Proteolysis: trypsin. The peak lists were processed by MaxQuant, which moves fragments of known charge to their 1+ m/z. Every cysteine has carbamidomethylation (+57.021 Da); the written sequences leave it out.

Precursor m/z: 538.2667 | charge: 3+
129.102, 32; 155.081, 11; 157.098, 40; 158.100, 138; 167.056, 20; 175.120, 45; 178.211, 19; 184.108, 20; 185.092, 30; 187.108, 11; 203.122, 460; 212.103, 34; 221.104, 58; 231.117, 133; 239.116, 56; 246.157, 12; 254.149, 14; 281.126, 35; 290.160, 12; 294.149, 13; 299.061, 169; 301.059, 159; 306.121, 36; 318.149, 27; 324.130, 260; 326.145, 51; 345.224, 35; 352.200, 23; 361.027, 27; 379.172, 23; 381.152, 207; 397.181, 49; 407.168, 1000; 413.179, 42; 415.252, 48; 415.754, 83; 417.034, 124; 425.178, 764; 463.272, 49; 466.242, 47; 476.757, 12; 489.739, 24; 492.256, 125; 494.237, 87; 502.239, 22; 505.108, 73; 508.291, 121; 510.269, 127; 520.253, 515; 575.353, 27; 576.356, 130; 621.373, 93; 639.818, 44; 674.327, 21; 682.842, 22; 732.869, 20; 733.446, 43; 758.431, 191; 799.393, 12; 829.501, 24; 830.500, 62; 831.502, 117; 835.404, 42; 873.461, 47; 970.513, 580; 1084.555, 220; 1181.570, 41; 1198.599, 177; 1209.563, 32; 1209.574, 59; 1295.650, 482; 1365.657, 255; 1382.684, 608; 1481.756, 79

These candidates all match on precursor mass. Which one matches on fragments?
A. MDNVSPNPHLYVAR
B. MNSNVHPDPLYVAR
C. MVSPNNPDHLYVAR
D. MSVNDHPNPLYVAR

The peptide is MVSPNNPDHLYVAR (C).

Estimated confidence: very high, 99%
Annotation: 175.120: y1, 246.157: y2, 345.224: y3, 508.291: y4, 621.373: y5, 758.431: y6, 873.461: y7, 970.513: y8, 1084.555: y9, 1198.599: y10, 1295.650: y11, 1382.684: y12, 1481.756: y13, 231.117: b2, 318.149: b3, 476.757: y8-H2O++, 1181.570: y10-NH3, 639.818: y11-NH3++, 1365.657: y12-NH3, 682.842: y12-H2O++, 732.869: y13-NH3++, 203.122: a2, 157.098: internal SP-CO, 184.108: internal PN-CO, 185.092: internal SP, 187.108: internal VS, 212.103: internal PN, 326.145: internal PNN, 413.179: internal SPNN